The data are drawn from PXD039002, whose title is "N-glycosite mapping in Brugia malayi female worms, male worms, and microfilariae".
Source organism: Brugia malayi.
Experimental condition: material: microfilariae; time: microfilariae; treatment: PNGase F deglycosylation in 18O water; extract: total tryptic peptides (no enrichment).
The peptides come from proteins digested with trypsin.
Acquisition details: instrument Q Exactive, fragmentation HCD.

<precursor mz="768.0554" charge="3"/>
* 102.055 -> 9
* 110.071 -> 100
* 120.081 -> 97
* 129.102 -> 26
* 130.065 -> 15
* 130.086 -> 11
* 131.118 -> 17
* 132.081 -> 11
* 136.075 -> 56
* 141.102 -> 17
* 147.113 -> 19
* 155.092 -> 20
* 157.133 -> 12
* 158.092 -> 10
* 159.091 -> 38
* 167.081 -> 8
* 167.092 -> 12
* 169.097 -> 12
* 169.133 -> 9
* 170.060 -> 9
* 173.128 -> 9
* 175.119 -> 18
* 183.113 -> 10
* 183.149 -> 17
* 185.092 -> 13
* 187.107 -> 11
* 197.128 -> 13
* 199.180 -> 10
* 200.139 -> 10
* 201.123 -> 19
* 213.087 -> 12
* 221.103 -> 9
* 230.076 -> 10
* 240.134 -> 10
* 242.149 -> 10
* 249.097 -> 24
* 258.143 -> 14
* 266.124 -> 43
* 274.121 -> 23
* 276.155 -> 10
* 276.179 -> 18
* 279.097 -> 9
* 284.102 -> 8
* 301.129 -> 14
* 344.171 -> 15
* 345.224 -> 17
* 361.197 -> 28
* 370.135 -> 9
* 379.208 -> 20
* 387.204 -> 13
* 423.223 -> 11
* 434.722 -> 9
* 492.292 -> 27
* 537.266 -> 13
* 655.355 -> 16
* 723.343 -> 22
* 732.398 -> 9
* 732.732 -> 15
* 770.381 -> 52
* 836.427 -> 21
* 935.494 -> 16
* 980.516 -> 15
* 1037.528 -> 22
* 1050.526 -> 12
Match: HQLIYDPIGTNDVIWNFEK
Probability correct: 99%
Elemental formula: C107H156N26O31
Monoisotopic mass: 2301.1430 Da
Precursor error: +0.6 ppm
Matched intensity: 63%
Backbone bonds with an ion: 14 of 18
Precursor neutral mass: 2301.144 Da
Annotation: 110.071 -> immonium H, 120.081 -> immonium F, 136.075 -> immonium Y, 770.381 -> b6, 266.124 -> b2, 159.091 -> immonium W, 361.197 -> b3-18, 492.292 -> b4, 129.102 -> y1-18, 249.097 -> b2-17, 723.343 -> y5, 836.427 -> y6, 379.208 -> b3, 147.113 -> y1, 655.355 -> b5, 935.494 -> y7, 980.516 -> b8, 258.143 -> y2-18, 301.129 -> internal WN, 185.092 -> internal DP-28, 537.266 -> y4, 1050.526 -> y8, 213.087 -> internal DP, 130.086 -> y1-17, 423.223 -> y3, 230.076 -> internal ND, 276.155 -> y2, 242.149 -> internal QL, 102.055 -> immonium E, 279.097 -> internal YD